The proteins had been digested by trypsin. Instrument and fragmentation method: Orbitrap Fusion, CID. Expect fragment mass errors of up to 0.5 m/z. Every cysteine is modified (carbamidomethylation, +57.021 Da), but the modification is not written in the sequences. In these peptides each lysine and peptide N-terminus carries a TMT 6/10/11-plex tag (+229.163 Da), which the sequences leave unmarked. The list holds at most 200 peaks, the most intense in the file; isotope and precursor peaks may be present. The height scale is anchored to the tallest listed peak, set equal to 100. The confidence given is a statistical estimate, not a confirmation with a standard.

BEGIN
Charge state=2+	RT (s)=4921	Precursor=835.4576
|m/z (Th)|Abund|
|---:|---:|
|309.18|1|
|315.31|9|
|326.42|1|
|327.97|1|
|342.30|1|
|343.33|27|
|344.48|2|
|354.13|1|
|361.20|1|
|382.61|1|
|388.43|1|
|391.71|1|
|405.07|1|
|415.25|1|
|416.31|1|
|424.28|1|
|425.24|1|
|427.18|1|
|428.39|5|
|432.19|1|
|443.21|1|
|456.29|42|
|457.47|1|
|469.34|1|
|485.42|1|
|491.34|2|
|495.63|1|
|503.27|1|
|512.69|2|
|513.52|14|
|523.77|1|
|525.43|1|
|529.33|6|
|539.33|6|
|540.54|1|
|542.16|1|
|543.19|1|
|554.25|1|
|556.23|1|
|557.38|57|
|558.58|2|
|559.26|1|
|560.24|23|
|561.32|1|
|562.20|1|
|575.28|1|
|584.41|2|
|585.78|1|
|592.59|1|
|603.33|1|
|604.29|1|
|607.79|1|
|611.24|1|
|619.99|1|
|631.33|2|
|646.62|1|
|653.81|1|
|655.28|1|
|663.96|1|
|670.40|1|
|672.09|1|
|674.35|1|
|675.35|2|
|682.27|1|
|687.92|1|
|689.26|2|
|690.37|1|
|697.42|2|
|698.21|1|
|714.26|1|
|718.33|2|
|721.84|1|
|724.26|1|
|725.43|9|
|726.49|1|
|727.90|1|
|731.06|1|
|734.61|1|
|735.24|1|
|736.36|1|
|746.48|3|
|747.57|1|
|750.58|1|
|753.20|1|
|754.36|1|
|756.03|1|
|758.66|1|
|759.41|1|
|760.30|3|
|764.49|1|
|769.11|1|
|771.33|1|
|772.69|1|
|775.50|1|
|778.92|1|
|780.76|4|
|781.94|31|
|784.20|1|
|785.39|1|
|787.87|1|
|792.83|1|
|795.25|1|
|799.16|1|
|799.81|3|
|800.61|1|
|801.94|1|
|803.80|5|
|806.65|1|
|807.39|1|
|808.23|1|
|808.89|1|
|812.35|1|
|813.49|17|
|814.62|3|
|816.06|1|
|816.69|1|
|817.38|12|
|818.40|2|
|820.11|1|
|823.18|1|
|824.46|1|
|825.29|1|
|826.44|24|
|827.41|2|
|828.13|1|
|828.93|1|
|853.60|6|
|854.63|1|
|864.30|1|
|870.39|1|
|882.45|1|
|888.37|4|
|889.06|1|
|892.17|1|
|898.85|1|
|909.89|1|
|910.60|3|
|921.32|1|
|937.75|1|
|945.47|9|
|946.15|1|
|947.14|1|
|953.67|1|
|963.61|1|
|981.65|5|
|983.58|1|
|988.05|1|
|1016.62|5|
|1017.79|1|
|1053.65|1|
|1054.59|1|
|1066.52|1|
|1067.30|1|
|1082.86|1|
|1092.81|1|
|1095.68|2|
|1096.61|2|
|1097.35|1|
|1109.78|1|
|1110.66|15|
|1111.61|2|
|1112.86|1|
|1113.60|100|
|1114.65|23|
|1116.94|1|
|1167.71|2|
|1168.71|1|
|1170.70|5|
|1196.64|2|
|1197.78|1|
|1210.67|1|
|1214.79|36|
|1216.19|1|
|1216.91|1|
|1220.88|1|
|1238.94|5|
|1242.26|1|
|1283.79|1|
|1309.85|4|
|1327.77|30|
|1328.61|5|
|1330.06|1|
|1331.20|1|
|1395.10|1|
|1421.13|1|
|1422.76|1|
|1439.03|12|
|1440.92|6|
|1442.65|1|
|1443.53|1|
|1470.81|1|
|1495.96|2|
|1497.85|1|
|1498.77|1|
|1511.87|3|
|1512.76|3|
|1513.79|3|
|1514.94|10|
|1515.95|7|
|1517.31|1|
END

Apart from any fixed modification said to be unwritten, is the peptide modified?
Modifications to report: none.

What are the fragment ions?
560.24 (y6), 689.26 (y7 +E), 760.30 (y8 +A), 817.38 (y9 +G), 888.37 (y10 +A), 945.47 (y11 +G), 1016.62 (y12 +A), 1113.60 (y13 +P), 1214.79 (y14 +T), 1327.77 (y15 +L), 343.33 (b1 +L), 456.29 (b2 +L), 557.38 (b3 +T), 725.43 (b5 +PA), 853.60 (b7 +GA), 910.60 (b8 +G), 981.65 (b9 +A), 1110.66 (b10 +E), 1309.85 (b13 +GAA), 1495.96 (b15 +EG), 1095.68 (y13-H2O), 1196.64 (y14-H2O), 539.33 (b3-H2O), 315.31 (a1), 428.39 (a2), 529.33 (a3), 826.44 (precursor-H2O²⁺), 457.47 (b2 13C), 561.32 (y6 13C), 690.37 (y7 13C), 726.49 (b5 13C), 818.40 (y9 13C), 854.63 (b7 13C), 1017.79 (y12 13C), 1111.61 (b10 13C), 1114.65 (y13 13C), 1197.78 (y14-H2O 13C), 1328.61 (y15 13C)

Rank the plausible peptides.
1. LLTPAGAGAEGAAEGR 0.99

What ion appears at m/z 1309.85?
What appears at m/z 1309.85 is b13, namely the first 13 residues (LLTPAGAGAEGAA), charge 1+.

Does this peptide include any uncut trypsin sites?
No.

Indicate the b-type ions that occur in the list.
b1, b2, b3, b5, b7, b8, b9, b10, b13 and b15.

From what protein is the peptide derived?
DNA-directed RNA polymerase subunit (PAPYR_4329, A0ABQ8UK52), residues 653 to 668.